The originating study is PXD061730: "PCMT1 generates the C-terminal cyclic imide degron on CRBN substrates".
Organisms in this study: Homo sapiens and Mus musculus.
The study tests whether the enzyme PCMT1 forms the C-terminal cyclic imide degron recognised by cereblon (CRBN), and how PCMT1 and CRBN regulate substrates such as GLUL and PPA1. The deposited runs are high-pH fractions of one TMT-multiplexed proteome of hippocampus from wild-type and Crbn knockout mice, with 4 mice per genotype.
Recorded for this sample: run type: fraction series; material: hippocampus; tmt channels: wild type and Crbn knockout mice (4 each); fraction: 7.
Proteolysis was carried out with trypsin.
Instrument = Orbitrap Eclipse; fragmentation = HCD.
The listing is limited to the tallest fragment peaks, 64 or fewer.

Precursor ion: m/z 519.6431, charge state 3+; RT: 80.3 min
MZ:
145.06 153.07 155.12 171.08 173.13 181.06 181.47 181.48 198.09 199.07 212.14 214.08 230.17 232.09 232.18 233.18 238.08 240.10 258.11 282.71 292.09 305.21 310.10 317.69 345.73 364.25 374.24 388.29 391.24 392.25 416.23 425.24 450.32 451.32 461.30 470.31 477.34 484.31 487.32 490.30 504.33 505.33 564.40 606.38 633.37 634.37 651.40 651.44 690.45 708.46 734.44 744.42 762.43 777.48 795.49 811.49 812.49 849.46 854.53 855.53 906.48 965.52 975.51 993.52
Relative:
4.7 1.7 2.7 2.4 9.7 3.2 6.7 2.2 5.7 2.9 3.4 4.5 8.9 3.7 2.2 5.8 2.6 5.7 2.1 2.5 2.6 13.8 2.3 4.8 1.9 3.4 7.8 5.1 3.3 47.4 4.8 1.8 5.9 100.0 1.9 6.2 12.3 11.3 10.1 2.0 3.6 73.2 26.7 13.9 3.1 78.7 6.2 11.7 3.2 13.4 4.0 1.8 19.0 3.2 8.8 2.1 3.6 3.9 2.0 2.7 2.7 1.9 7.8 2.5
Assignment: (tmtpro)-SLEQSGSLK(tmtpro)
Match confidence: confident
PTMs: a TMTpro tag on the N-terminus and a TMTpro tag on K9; Theoretical neutral mass: 1555.9067 Da; Precursor error: +0.5 ppm; Backbone bonds with an ion: 8 of 8; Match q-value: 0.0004; Protein: Lambda-crystallin homolog (Cryl1, Q99KP3); Protein's organism: Mus musculus
Ion assignments: 145.06 int(SG) | 214.08 int(SGS-H2O) | 232.09 int(SGS) | 240.10 int(EQ-H2O) | 258.11 int(EQ) | 282.71 y2++ | 305.21 cleaved tag | 345.73 y4-H2O++ | 364.25 a1 | 392.25 b1 | 451.32 y1 | 477.34 a2 | 487.32 b2-H2O | 505.33 b2 | 564.40 y2 | 606.38 a3 | 634.37 b3 | 651.44 y3 | 690.45 y4-H2O | 708.46 y4 | 734.44 a4 | 744.42 b4-H2O | 762.43 b4 | 777.48 y5-H2O | 795.49 y5 | 849.46 b5 | 906.48 b6 | 965.52 a7 | 975.51 b7-H2O | 993.52 b7